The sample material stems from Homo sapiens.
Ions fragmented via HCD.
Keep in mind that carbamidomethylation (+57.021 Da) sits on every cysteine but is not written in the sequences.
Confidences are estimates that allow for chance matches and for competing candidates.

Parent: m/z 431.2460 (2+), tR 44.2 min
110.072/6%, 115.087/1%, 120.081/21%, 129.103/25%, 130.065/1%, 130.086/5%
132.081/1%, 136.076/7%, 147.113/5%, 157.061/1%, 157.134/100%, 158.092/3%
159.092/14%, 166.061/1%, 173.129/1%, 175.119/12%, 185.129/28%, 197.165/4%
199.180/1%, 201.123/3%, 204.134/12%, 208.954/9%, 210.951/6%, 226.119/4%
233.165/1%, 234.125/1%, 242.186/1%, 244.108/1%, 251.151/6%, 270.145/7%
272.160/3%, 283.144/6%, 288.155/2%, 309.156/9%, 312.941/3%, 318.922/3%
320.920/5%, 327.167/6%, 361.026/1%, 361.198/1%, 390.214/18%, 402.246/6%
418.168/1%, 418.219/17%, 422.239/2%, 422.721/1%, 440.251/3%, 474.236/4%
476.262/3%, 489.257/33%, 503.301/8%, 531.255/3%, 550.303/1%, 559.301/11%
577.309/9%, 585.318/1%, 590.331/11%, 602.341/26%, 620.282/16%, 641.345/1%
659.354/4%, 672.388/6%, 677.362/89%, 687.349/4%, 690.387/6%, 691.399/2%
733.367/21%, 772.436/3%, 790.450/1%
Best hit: ALSSLWGK
Estimated probability: 0.99
Other contenders: n/a
Modified residues: none; Theoretical neutral mass: 860.4756 Da; Precursor error: +2.1 ppm; Explained intensity: 54%; Bonds covered: 7 of 7; Protein's organism: Homo sapiens; Neutral mass: 860.477 Da; Order not shown by the fragments: none
Interpreted peaks:
m/z 147.113: y_1
m/z 204.134: y_2
m/z 390.214: y_3
m/z 503.301: y_4
m/z 590.331: y_5
m/z 677.362: y_6
m/z 790.450: y_7
m/z 185.129: b_2
m/z 272.160: b_3
m/z 129.103: y_1-H2O
m/z 130.086: y_1-NH3
m/z 659.354: y_6-H2O
m/z 772.436: y_7-H2O
m/z 157.134: a_2
m/z 422.239: prec-H2O 2+
m/z 173.129: int. LS-CO
m/z 201.123: int. LS
m/z 244.108: int. WG
m/z 270.145: int. LSS-H2O
m/z 288.155: int. LSS
m/z 474.236: int. SSLW
m/z 159.092: imm. W